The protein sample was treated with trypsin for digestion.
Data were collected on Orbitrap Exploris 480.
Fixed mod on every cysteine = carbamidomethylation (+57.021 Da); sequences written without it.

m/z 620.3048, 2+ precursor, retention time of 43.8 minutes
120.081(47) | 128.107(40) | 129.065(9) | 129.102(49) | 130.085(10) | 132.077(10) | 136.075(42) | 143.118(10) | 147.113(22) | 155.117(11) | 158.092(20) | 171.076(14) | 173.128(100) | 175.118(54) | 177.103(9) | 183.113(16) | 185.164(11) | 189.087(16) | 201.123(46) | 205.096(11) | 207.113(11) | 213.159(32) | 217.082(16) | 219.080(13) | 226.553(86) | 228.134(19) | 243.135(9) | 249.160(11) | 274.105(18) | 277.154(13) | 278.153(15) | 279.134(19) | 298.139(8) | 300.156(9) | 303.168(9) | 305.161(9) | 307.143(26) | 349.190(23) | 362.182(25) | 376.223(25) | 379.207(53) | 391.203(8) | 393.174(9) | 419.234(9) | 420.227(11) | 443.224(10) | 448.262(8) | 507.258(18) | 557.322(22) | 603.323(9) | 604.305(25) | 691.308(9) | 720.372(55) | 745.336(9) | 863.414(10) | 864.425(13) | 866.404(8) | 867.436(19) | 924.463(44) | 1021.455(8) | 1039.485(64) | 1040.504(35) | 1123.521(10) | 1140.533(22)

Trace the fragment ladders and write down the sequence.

The precursor at m/z 620.3048 with charge 2+ has a neutral mass of 1238.595 Da.

y ions in order from the C-terminus, measured from water plus a proton (19.018):
y1 147.113: +128.095 = K
y2 278.153: +131.040 = M
y3 349.190: +71.037 = A
y4 448.262: +99.072 = V
y(n) 720.372: +272.110 = a stretch of undetermined residues
y(n) 867.436: +147.064 = F
y(n) 924.463: +57.027 = G
y(n) 1039.485: +115.022 = D
y(n) 1140.533: +101.048 = T
How far from the last y ion to MH+? 99.07 = V

So far the sequence reads VTDGF[272.110]VAMK, with masses in place of the unread parts.

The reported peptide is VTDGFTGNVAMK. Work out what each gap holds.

272.110 Da is TGN, whose residues add up to 272.112.
Its calculated mass is 1238.597 Da, and the precursor gives 1238.595.

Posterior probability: 99%
Peaks accounted for: a_2 (173.128), y_10 (1039.485), y_7 (720.372), y_1-H2O (129.102), immonium F (120.081), b_2 (201.123), y_9 (924.463), y_3 (349.190), y_11 (1140.533), y_1 (147.113), y_8 (867.436), internal-TDG (274.105), b_2-H2O (183.113), y_2 (278.153), y_1-NH3 (130.085), b_3-H2O (298.139), y_4 (448.262)